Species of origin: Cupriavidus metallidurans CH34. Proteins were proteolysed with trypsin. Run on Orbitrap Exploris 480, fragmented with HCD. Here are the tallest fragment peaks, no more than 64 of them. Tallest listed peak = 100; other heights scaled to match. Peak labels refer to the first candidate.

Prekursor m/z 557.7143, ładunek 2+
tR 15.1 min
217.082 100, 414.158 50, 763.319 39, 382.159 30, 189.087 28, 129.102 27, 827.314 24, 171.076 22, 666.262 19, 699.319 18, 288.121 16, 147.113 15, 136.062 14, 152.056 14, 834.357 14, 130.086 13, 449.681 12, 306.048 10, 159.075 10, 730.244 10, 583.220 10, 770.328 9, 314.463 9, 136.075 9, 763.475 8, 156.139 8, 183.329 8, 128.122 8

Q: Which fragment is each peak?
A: y1 +K 147.11, y4 +M[Oxidation]EC[Carbamidomethyl] 583.22, y5 +M[Oxidation] 730.24, y6 +P 827.31, y6^2 414.16, y7^2 +A 449.68, b2 +TD 217.08, b3 +A 288.12, y1-18 129.10, y1-17 130.09, y5-64 666.26, y6-64^2 382.16, a2 189.09

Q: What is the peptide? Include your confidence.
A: TDAPM[Oxidation]M[Oxidation]EC[Carbamidomethyl]K (99%)

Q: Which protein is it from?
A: Elongation factor Ts (tsf, Q1LNF7), residues 16 to 24.

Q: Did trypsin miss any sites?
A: Count: 0.

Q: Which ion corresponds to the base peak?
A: For m/z 217.082, the assignment is b2: the first 2 residues (TD), charge 1+.

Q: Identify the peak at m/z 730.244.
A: The ion y5 gives the peak at m/z 730.244; it corresponds to the last 5 residues (MMECK), charge 1+.